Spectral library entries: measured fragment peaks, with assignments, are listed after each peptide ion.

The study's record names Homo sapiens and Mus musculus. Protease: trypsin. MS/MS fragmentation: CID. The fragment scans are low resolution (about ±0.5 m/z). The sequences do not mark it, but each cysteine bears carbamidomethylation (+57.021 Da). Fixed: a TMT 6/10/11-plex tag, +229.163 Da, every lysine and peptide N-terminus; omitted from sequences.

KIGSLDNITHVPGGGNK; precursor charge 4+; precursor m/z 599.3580
376.11,7.82 = y1
377.20,3.11
379.68,52.20 = y6++ or b3++
380.97,3.38
429.27,3.67
498.17,4.35
499.14,3.53
504.21,7.96
507.43,28.44
513.37,81.15 = b10+++
536.84,7.39
537.53,8.12
539.20,20.13 = y9-H2O++
540.39,5.60
546.45,100.00 = b11+++ or y14+++
567.54,6.51
571.29,3.96
578.33,6.62
579.46,9.52
580.18,13.17
581.03,2.84
587.77,7.76
588.60,3.83
620.44,3.91
621.11,6.20
629.39,23.01
638.47,8.82
639.56,3.06
661.41,5.18 = y5
692.20,3.61
701.09,17.33 = b9++
702.44,4.68
710.73,6.97
758.30,55.86 = y6
759.30,20.91 = y6 iso1
760.46,5.76
769.56,25.32 = b10++
770.86,3.70
819.15,47.88 = b11++ or y14++
820.08,6.05
Confidence in the match: 0.99